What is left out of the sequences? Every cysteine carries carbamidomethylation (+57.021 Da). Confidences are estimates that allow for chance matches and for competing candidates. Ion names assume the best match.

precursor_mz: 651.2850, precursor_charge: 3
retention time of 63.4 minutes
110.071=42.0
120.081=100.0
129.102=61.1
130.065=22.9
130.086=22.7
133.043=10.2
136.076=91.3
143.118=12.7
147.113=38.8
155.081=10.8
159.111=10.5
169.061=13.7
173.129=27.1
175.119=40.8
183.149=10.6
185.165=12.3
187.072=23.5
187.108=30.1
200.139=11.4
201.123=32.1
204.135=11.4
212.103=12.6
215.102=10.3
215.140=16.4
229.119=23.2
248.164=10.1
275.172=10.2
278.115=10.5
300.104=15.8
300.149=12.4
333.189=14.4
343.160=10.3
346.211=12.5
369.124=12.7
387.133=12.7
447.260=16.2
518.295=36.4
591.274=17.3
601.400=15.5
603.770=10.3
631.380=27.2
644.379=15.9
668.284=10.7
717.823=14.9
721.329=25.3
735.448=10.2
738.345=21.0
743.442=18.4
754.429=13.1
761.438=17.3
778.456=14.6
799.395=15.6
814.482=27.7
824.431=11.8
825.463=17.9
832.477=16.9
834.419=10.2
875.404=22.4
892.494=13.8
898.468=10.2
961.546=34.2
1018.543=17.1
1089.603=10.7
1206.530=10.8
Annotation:
* 147.113 = y1 +K
* 204.135 = y2 +G
* 591.274 = y6
* 738.345 = y7 +F
* 875.404 = y8 +H
* 1206.530 = y11 +AME
* 603.770 = y11^2+
* 668.284 = y12^2+ +E
* 717.823 = y13^2+ +V
* 187.072 = b2 +EG
* 129.102 = y1-H2O
* 130.086 = y1-NH3
* 187.108 = y2-NH3
* 169.061 = b2-H2O
* 300.104 = b3-H2O
* 387.133 = b4-H2O
* 110.071 = immonium H
* 120.081 = immonium F
Candidates, best first:
1. EGMSIVEAMEHFGSENGK - 0.90
PTMs: none; Chemical formula: C81H126N22O30S2; Precursor error: -6.1 ppm; Share of listed intensity explained: 36%; Order not shown by the fragments: E1-G2, M3-I5, A8-E10, G13-N16
Apparently also in the isolation window: AKDINQEVYNFLATAGAK, charge 3, m/z 651.68; its peaks: b2 200.139, y3 275.172, y4 346.211, y5 447.260, y6 518.295, y7 631.380, b7 799.395, y9 892.494, b8 898.468

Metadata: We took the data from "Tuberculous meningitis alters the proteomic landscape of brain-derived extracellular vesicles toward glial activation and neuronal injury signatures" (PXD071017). The material is from Oryctolagus cuniculus. Experimental condition: material: brain-derived extracellular vesicles. Enzyme used for proteolysis: trypsin. The instrument used was Orbitrap Exploris 240.